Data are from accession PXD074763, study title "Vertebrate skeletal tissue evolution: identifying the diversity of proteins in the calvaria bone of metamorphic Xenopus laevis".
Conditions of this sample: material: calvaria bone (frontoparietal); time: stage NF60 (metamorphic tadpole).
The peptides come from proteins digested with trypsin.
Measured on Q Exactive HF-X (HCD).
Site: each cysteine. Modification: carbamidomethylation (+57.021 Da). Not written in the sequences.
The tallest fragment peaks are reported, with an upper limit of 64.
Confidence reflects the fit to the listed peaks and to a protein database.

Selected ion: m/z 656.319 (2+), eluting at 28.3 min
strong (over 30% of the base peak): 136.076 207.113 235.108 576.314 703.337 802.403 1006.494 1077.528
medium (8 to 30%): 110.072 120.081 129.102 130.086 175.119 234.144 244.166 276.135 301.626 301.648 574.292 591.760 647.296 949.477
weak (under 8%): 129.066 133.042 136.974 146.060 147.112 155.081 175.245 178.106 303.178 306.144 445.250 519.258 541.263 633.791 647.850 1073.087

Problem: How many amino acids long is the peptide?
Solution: The peptide has 12 residues.

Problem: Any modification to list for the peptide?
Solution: No reportable modification.

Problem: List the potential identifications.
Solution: YAAGFVEEAAQR
Posterior probability: 99%

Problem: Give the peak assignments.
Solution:
| m/z | ion |
|---|---|
| 136.076 | imm. Y |
| 802.403 | y7 |
| 235.108 | b2 |
| 207.113 | a2 |
| 703.337 | y6 |
| 1006.494 | y9 |
| 1077.528 | y10 |
| 949.477 | y8 |
| 120.081 | imm. F |
| 574.292 | y5 |
| 276.135 | internal-AGF |
| 175.119 | y1 |
| 445.250 | y4 |
| 306.144 | b3 |
| 303.178 | y2 |
| 129.066 | internal-AG |

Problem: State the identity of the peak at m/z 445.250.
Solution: The ion y4 accounts for m/z 445.250: the last 4 residues (AAQR), charge 1+.

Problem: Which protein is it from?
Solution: Collagen alpha-2(VI) chain (col6a2.L, Q5FWW2), residues 844 to 855; number of other genes with the same peptide: 1.

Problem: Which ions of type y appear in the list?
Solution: y1, y2, y4, y5, y6, y7, y8, y9 and y10.